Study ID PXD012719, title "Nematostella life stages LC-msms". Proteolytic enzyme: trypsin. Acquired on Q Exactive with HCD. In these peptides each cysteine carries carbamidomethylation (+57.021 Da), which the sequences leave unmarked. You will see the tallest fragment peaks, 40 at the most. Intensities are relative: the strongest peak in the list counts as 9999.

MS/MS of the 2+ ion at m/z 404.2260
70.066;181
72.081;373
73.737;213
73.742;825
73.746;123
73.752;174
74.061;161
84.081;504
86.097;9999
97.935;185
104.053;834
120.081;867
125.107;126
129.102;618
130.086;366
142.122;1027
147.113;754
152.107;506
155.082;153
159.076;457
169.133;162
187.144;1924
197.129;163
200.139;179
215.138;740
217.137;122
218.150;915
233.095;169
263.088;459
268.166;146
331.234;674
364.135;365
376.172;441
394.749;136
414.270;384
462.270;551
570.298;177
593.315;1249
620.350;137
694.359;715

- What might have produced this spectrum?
  LTMMLAK (near certain)

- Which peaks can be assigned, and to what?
  imm(L/I) 86.097; a2 187.144; y5 593.315; y2 218.150; imm(M) 104.053; y1 147.113; b2 215.138; y6 694.359; y3 331.234; y1-H2O 129.102; y4 462.270; imm(K-NH3) 84.081; MM internal 263.088; MML internal 376.172; y1-NH3 130.086; TMM internal 364.135; y2-H2O 200.139; TM internal 233.095; b2-H2O 197.129; imm(T) 74.061

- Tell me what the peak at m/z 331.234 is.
  Peak m/z 331.234 -> y3: the last 3 residues (LAK), charge 1+.